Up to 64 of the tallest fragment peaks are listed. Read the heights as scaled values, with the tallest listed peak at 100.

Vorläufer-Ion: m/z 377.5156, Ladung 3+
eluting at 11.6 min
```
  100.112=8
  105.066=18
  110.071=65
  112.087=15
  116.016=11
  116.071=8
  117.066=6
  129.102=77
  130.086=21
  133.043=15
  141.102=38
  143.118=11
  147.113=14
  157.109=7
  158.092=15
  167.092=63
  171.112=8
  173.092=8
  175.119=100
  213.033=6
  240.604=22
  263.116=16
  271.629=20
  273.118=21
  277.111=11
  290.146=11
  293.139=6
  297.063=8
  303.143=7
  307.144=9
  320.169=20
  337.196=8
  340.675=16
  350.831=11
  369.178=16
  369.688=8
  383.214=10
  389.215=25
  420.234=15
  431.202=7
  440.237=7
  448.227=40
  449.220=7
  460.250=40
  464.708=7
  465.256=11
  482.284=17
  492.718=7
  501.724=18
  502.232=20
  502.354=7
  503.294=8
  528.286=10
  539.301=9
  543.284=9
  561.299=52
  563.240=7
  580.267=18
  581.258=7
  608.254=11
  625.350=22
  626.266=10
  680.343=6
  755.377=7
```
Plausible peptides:
  KSC(cam)H(cam)TAVDR (90%)
Mods: carbamidomethylation on C3 and carbamidomethylation on H4; Mass error: -4.3 ppm; Intensity explained: 37%; Backbone bonds with an ion: 7 of 8; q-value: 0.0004
Annotated peaks: 110.071 imm. H, 112.087 imm. R-NH3, 133.043 imm. C(cam), 157.109 y(1)-H2O, 158.092 y(1)-NH3, 175.119 y(1), 273.118 y(2)-NH3, 277.111 b(4)-NH3 2+, 290.146 y(2), 389.215 y(3), 460.250 y(4), 492.718 y(8)-H2O 2+, 501.724 y(8) 2+, 543.284 y(5)-H2O, 561.299 y(5), 755.377 y(6)

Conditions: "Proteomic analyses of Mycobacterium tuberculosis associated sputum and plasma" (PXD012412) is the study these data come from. The study's record names Mycobacterium tuberculosis and Homo sapiens. Experimental condition: extract: FASP tryptic digest. For digestion, trypsin was used. The instrument in this experiment was Q Exactive; ions were fragmented by HCD.